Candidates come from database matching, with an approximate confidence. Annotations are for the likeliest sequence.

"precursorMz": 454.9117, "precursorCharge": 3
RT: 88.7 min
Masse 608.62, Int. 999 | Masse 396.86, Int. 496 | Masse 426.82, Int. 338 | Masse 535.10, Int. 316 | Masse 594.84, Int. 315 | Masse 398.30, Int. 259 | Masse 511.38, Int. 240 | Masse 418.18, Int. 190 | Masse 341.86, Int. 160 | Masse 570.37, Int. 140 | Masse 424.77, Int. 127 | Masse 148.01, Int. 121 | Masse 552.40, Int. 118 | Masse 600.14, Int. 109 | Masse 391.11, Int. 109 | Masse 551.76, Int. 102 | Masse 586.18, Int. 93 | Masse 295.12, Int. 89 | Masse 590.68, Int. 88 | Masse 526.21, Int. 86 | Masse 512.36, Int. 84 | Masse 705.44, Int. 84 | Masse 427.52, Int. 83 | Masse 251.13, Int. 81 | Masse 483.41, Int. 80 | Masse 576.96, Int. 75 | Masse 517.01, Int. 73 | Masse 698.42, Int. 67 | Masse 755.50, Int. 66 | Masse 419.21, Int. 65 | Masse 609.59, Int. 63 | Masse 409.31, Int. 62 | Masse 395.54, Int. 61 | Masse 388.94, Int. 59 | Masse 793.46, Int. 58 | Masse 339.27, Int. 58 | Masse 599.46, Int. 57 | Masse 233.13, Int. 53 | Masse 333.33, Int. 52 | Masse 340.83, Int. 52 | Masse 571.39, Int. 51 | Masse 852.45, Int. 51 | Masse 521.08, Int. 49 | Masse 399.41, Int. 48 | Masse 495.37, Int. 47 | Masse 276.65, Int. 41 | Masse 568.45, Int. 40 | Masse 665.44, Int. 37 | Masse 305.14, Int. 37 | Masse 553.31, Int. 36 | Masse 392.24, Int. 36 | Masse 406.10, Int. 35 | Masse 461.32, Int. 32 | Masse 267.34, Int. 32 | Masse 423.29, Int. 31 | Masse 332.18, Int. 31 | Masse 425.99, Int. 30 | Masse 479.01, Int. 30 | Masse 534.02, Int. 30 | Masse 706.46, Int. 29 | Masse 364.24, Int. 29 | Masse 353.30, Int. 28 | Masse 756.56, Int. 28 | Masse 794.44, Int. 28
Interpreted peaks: y1 148.01, y2 295.12, b6++ 333.33, b3 398.30, b3 iso1 399.41, y7++ 426.82, b8++ 461.32, y8++ or a4 483.41, b4 511.38, b4 iso1 512.36, b9++ 535.10, y9++ 551.76, y4 570.37, y4 iso1 571.39, y10++ or b10++ 608.62, b6 665.44, y5 698.42, y6 755.50, y6 iso1 756.56, b7 793.46, b7 iso1 794.44, y7 852.45
Possible sequences:
* FLHLPGQKFFE [0.99]
PTMs: none | Error: +0.0 ppm | Explained intensity: 49% | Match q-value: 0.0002 | Protein match: Vacuolar protein sorting-associated protein 1 (vps1, Q9URZ5) | Protein positions: 100-110 | Species: Schizosaccharomyces pombe | Precursor neutral mass: 1361.713 Da | Residues whose order the peaks leave open: F1-L2

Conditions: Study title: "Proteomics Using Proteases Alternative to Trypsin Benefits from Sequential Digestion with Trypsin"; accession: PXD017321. The sample was taken from Schizosaccharomyces pombe OY26. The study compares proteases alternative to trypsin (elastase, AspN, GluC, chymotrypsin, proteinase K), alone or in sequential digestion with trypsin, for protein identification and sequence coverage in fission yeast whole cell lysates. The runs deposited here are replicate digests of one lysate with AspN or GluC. The sample: strain: oy26; material: whole cell lysate; extract: in-gel digest with GluC. Digestion: Glu-C. Peptides were fragmented with CID and the spectra were recorded on LTQ Orbitrap Elite. Low-resolution MS/MS; allow 0.5 m/z on fragment masses.